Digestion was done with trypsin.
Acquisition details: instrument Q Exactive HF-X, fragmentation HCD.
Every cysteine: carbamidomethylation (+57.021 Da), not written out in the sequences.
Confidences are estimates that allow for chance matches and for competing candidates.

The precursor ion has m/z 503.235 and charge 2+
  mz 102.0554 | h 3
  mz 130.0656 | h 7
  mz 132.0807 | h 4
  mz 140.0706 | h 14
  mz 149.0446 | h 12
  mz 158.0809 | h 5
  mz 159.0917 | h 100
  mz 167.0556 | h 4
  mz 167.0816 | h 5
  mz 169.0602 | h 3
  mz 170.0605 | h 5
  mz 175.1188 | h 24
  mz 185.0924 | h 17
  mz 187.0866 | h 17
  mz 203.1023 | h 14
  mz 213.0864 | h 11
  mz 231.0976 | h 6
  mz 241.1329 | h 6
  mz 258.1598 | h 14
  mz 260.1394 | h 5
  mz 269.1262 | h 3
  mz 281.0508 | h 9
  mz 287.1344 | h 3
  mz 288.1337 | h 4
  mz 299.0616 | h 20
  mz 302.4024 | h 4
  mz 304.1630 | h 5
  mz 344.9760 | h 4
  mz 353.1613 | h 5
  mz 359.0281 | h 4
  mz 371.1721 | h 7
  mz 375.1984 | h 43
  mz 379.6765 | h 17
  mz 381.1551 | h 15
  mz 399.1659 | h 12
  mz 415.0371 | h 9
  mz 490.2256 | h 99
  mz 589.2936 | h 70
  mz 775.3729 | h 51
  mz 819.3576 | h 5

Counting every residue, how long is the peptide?
Residue count: 8.

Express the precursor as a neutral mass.
The m/z less the proton mass (1.00728), all multiplied by 2, is 1004.455 Da.

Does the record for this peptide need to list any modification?
No, nothing to report.

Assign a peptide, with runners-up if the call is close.
  ETWVDAER (confidence 99%)

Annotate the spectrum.
mz,ion
175.1188,y1 +R
304.1630,y2 +E
375.1984,y3 +A
490.2256,y4 +D
589.2936,y5 +V
775.3729,y6 +W
231.0976,b2 +ET
287.1344,y2-NH3
379.6765,y6-NH3²⁺
213.0864,b2-H2O
399.1659,b3-H2O
102.0554,a1
203.1023,a2
260.1394,TW-CO internal
288.1337,TW internal
159.0917,immonium W

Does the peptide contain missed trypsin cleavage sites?
There are none.

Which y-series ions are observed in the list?
y1, y2, y3, y4, y5 and y6.

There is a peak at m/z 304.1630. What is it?
It is y2 at m/z 304.1630: the last 2 residues (ER), charge 1+.